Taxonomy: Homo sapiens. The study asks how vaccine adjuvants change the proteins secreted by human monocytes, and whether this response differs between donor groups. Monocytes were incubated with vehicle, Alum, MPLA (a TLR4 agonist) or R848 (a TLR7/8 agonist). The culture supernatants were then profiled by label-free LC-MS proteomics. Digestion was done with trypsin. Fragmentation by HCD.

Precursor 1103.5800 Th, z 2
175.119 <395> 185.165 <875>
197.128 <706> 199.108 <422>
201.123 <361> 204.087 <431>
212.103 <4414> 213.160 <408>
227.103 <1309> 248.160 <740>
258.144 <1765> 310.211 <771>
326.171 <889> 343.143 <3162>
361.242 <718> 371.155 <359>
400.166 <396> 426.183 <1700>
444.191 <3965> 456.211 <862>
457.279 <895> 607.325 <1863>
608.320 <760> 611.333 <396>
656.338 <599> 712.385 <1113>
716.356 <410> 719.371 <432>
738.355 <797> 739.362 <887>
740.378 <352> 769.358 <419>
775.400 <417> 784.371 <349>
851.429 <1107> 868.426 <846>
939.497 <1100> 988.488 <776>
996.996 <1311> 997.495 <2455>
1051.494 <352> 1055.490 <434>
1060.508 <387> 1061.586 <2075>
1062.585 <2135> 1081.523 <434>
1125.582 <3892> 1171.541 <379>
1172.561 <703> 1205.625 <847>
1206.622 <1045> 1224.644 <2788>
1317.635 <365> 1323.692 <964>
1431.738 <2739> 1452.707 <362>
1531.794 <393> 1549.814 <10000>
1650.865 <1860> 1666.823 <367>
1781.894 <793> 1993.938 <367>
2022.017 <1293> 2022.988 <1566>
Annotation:
- 248.16: y2 +TK
- 361.24: y3 +L
- 611.33: y5 +SY
- 712.39: y6 +T
- 939.50: y8 +QV
- 1125.58: y10 +GE
- 1224.64: y11 +V
- 1323.69: y12 +V
- 1549.81: y14 +PE
- 775.40: y14++
- 1650.87: y15 +T
- 1781.89: y16 +M
- 997.00: y18++ +PN
- 213.16: b2 +LV
- 310.21: b3 +P
- 656.34: b6 +NMT
- 1206.62: y11-H2O
- 1531.79: y14-H2O
- 988.49: y18-NH3++
- 1062.59: b10-H2O
- 185.17: a2
- 197.13: int. VP
- 199.11: int. TP
- 201.12: int. VT
- 212.10: int. PN
- 227.10: int. PE
- 326.17: int. PEV
- 343.14: int. PNM
- 444.19: int. PNMT
- 997.50: y18++ 13C
Possible identities:
1) LVPNMTPEVVGEQVTSYLTK as its M+1 isotope (prob. 90%)
Calculated monoisotopic mass: 2204.1399 Da | Matched intensity: 65% | Bonds covered: 13 of 19 | Protein: Cytosolic non-specific dipeptidase (CNDP2, Q96KP4) | Protein positions: 344-363 | Organism: Homo sapiens | Observed mass: 2205.145 Da (M+1 peak) | Order not shown by the fragments: L1-V2, P7-E8, G11-E12, Q13-V14, S16-Y17, T19-K20